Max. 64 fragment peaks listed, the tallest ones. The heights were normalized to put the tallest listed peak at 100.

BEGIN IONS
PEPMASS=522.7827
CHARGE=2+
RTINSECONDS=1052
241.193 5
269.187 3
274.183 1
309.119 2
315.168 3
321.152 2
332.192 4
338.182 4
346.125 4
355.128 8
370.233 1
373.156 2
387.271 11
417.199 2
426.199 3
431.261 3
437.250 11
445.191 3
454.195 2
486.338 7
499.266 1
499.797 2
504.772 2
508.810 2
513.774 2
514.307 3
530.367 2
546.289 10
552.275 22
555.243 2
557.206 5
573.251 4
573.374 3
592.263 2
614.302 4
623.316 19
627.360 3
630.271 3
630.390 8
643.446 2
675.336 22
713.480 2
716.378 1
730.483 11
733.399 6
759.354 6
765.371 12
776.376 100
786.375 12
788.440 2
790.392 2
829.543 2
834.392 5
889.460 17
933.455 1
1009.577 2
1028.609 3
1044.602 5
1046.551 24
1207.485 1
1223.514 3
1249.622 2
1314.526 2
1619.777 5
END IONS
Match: [Acetyl]-LITEDVQGK
Confidence: 0.85
Other candidates: other [0.15]
Modifications: acetylation on the N-terminus
Precursor mass error: +0.9 ppm
Intensity explained: 43%
Bond coverage: 6 of 8
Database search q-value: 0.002
Source protein: Small ribosomal subunit protein eS1 (RPS3A, P61247)
Position in protein: 86-94
Organism: Homo sapiens
Measured neutral mass: 1043.551 Da
Fragment assignments: 332.19 is y(3), 431.26 is y(4), 546.29 is y(5), 675.34 is y(6), 776.38 is y(7), 889.46 is y(8), 269.19 is b(2), 370.23 is b(3), 614.30 is b(5), 315.17 is y(3)-NH3, 759.35 is y(7)-NH3, 241.19 is a(2), 513.77 is parent-H2O²⁺, 346.13 is int. TED, 445.19 is int. TEDV

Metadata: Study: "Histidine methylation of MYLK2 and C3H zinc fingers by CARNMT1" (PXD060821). Organisms in this study: Caenorhabditis elegans and Homo sapiens. Sample details: strain: Flp-In T-REx 293 (HEK293-derived). Proteins were cut into peptides with trypsin. Acquisition instrument: timsTOF Pro.